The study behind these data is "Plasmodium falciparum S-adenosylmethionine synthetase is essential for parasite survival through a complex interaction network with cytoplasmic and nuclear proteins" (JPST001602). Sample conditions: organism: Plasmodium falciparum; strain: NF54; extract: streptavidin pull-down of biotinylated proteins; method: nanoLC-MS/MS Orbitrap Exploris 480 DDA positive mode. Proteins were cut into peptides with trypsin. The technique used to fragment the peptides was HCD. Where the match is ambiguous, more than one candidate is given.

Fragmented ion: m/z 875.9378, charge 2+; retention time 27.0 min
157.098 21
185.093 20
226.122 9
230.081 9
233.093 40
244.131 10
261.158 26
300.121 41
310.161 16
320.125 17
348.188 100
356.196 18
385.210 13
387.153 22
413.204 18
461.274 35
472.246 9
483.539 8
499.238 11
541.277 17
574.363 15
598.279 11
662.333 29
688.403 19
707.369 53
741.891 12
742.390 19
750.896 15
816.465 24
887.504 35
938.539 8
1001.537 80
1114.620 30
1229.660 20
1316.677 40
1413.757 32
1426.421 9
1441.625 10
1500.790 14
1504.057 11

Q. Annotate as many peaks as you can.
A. {"y2 +NK": 261.158, "y3 +S": 348.188, "y4 +I": 461.274, "y5 +L": 574.363, "y6 +N": 688.403, "y7 +Q": 816.465, "y8 +A": 887.504, "y9 +N": 1001.537, "y10 +I": 1114.620, "y11 +D": 1229.660, "y12 +S": 1316.677, "y13 +P": 1413.757, "y13^2": 707.369, "y14 +S": 1500.790, "y14^2": 750.896, "y2-NH3": 244.131, "y14-H2O^2": 741.891, "y14-NH3^2": 742.390, "b2-H2O": 233.093, "b3-H2O": 320.125, "int SP-CO": 157.098, "int SP": 185.093, "int PSD": 300.121, "int QNL": 356.196, "int SPSD": 387.153, "int PSDI": 413.204}

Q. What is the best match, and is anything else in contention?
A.
#1 YSSPSDINAQNLISNK, probability 0.99